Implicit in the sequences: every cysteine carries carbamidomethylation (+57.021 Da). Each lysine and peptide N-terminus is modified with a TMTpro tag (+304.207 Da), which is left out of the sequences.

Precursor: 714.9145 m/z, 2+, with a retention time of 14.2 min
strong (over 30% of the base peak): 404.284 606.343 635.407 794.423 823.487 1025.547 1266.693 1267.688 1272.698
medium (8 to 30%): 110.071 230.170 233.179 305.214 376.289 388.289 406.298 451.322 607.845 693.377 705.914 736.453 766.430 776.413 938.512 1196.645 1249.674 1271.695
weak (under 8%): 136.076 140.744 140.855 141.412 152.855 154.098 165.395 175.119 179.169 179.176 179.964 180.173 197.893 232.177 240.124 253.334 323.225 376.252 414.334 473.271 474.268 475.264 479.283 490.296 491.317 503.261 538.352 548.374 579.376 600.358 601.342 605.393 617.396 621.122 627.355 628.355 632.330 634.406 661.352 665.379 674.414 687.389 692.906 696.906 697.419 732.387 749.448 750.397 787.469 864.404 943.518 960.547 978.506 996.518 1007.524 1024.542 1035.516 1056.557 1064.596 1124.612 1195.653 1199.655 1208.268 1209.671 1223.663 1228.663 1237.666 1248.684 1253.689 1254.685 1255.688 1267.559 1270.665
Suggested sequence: VSDSTPSK (secure)
Formula: C49[13C]14H107N11[15N]4O21
Theoretical neutral mass: 1427.8117 Da
Matched intensity: 45%
From protein: Inactive tyrosine-protein kinase PEAK1 (Peak1, Q69Z38)
Residues: 671-678
Protein's organism: Mus musculus
Neutral mass: 1427.814 Da
Order not shown by the fragments: none
Identified fragments: whole tag (305.214), a(1)+ (376.289), b(1)+ (404.284), y(1)+ (451.322), b(2)+ (491.317), y(2)+ (538.352), b(3)+ (606.343), y(3)-H2O+ (617.396), y(3)+ (635.407), a(4)+ (665.379), b(4)+ (693.377), precursor-H2O++ (705.914), y(4)+ (736.453), a(5)+ (766.430), b(5)-H2O+ (776.413), b(5)+ (794.423), y(5)+ (823.487), y(6)+ (938.512), b(7)+ (978.506), y(7)+ (1025.547)

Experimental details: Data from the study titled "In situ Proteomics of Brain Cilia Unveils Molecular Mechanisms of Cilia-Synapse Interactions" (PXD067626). Sampled organism(s): Mus musculus. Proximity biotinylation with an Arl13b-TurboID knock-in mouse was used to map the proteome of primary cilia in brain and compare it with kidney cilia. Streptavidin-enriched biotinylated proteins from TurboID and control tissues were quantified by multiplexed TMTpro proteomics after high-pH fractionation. Recorded for this sample: extract: streptavidin-enriched biotinylated proteins; fraction: fraction 5. The proteins were cleaved with trypsin. Fragment ions were generated by HCD.